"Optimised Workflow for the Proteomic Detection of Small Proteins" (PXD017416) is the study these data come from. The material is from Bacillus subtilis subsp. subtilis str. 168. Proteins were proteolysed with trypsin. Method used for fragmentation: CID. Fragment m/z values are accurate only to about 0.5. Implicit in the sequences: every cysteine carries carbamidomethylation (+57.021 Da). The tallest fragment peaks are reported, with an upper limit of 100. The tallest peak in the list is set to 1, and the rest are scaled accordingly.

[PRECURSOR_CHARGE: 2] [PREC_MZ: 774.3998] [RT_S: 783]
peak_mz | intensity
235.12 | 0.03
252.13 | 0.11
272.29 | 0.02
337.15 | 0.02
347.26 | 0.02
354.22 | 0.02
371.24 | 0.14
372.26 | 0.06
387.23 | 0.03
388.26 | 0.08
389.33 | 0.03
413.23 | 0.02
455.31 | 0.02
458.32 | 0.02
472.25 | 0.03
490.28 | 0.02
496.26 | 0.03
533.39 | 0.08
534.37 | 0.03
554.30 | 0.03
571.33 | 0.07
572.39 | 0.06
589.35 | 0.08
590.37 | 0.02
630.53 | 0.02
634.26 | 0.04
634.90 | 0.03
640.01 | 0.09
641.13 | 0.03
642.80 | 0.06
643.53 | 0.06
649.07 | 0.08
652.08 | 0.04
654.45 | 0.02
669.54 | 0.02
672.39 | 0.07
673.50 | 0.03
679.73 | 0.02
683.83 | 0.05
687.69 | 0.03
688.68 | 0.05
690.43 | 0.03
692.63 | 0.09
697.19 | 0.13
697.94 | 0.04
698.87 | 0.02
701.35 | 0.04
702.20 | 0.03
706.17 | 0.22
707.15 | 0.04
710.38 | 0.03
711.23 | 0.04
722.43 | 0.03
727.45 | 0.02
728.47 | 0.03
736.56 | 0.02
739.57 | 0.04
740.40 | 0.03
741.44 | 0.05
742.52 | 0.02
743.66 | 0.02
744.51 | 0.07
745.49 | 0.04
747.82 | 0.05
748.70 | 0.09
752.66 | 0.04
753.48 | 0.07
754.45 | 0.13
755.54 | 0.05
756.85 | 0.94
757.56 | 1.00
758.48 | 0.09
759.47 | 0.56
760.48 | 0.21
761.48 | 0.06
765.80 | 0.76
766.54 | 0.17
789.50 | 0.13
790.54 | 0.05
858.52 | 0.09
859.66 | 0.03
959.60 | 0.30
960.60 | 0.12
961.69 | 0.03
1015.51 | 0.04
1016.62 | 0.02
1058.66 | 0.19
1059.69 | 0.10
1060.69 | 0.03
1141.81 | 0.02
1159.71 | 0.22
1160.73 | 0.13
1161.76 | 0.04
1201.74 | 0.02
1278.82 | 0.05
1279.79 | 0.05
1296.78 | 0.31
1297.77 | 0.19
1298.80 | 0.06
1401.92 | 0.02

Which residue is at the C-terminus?
Lysine, K.

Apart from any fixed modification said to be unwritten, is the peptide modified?
Nope.

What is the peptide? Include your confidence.
- HNHTVTVPEGETVK (0.90)

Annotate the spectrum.
m/z 235.12: b2-17
m/z 252.13: b2
m/z 347.26: y3
m/z 371.24: b3-18
m/z 458.32: y4-18
m/z 472.25: b4-18
m/z 490.28: b4
m/z 533.39: y5
m/z 534.37: y5 13C
m/z 571.33: b5-18
m/z 589.35: b5
m/z 590.37: b5 13C
m/z 640.01: y12-18^2+
m/z 672.39: b6-18
m/z 690.43: b6
m/z 706.17: y13^2+
m/z 741.44: y7-18
m/z 759.47: y7
m/z 760.48: y7 13C
m/z 765.80: p-18^2+
m/z 789.50: b7
m/z 790.54: b7 13C
m/z 858.52: y8
m/z 859.66: y8 13C
m/z 959.60: y9
m/z 960.60: y9 13C
m/z 1015.51: b9
m/z 1016.62: b9 13C
m/z 1058.66: y10
m/z 1059.69: y10 13C
m/z 1159.71: y11
m/z 1160.73: y11 13C
m/z 1201.74: b11
m/z 1278.82: y12-18
m/z 1279.79: y12-17
m/z 1296.78: y12
m/z 1297.77: y12 13C

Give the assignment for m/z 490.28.
mz=490.28; ion=b4; description=the first 4 residues (HNHT), charge 1+

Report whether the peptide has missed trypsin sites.
No, none.